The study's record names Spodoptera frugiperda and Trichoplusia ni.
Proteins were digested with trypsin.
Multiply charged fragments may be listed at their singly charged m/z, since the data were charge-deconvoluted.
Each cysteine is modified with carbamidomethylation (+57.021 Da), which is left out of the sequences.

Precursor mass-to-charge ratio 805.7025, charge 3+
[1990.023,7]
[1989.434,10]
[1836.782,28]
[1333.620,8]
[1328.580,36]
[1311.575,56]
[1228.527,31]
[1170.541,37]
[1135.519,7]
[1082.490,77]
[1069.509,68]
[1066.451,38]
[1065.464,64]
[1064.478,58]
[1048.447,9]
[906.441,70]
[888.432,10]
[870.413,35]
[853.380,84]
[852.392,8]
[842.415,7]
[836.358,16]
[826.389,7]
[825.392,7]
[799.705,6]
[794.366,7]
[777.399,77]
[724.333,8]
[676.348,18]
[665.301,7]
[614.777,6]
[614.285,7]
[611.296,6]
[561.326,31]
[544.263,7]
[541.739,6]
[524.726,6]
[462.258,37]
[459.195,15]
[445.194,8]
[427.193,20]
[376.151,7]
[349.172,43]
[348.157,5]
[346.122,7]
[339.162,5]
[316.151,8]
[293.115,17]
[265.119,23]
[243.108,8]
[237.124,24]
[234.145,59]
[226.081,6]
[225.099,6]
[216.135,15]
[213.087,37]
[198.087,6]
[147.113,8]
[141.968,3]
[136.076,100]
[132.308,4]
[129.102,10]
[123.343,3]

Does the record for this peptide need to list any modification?
No, there is none to report.

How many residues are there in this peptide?
A total of 20 residues.

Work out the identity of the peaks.
y(1)-H2O 129.10
imm. Y 136.08
y(1) 147.11
internal PD 213.09
y(2)-H2O 216.14
b(2)-H2O 225.10
b(2)-NH3 226.08
y(2) 234.15
internal YT-CO 237.12
b(2) 243.11
internal YT 265.12
internal YE 293.12
internal TDV 316.15
b(3)-NH3 339.16
internal ETD 346.12
y(3) 349.17
internal PDY 376.15
b(7)-NH3++ 427.19
internal ETDV 445.19
y(4) 462.26
b(9)++ 541.74
y(5) 561.33
b(10)-H2O++ 614.29
b(10)-NH3++ 614.78
b(11)-NH3++ 665.30
y(6) 676.35
b(6)-NH3 724.33
y(7) 777.40
precursor-H2O+++ 799.71
a(7) 842.42
b(7)-H2O 852.39
b(7)-NH3 853.38
b(7) 870.41
y(8)-H2O 888.43
y(8) 906.44
b(9)-H2O 1064.48
b(9)-NH3 1065.46
y(9) 1069.51
b(9) 1082.49
y(19)-NH3++ 1135.52
y(10) 1170.54
b(10)-NH3 1228.53
b(11)-H2O 1328.58
y(11) 1333.62
b(15)-H2O 1836.78

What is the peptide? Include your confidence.
QNLDRNEPDYTYETDVLDSK (confidence 99%)

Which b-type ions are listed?
b2, b7 and b9.